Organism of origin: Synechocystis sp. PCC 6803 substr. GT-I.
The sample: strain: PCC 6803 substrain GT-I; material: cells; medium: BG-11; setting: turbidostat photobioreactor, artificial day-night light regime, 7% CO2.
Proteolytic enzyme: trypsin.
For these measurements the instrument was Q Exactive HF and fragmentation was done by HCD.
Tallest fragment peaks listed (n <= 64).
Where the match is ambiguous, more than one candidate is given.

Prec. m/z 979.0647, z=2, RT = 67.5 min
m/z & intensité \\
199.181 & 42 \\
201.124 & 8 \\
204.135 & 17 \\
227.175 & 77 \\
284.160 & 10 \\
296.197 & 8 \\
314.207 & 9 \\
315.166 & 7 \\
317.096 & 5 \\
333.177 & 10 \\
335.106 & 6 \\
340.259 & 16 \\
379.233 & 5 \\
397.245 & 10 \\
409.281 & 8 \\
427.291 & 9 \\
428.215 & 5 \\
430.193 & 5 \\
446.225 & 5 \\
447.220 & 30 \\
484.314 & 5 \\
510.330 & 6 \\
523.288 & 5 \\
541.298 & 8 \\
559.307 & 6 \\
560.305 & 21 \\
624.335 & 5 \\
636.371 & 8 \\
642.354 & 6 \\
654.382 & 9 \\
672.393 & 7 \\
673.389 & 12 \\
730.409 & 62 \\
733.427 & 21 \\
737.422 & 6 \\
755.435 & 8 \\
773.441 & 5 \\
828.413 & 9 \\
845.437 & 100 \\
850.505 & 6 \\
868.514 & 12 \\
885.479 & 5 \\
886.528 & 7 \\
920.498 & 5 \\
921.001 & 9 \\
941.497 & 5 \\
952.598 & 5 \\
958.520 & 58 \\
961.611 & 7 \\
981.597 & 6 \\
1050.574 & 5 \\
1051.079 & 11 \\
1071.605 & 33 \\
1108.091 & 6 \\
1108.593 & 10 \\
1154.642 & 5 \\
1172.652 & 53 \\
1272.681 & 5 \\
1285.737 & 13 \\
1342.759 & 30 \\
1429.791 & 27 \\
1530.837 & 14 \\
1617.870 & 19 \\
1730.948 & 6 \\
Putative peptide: LLLSTSGLTLLN[+0.9840]GLLNEGK, confident, 99%
Modified residues: deamidation on N12; Chemical formula: C87H153N21O29; Mass error: +0.3 ppm; Matched intensity: 79%; From protein: Flotillin family inner membrane protein sll1021 (sll1021, P72929); Protein positions: 609-627; Organism: Synechocystis sp.; Observed mass: 1956.115 Da; Order not shown by the fragments: G18-K19
Peaks accounted for:
199.181  a2
201.124  int(LS)
204.135  y2
227.175  b2
296.197  int(LLS-H2O)
314.207  int(LLS)
315.166  y3-H2O
333.177  y3
340.259  b3
409.281  b4-H2O
427.291  b4
430.193  y4-NH3
447.220  y4
510.330  b5-H2O
560.305  y5
654.382  b7-H2O
672.393  b7
673.389  y6
730.409  y7
828.413  y8-NH3
845.437  y8
868.514  b9-H2O
886.528  b9
941.497  y9-NH3
958.520  y9
981.597  b10-H2O
1071.605  y10
1154.642  y11-H2O
1172.652  y11
1285.737  y12
1342.759  y13
1429.791  y14
1530.837  y15
1617.870  y16
1730.948  y17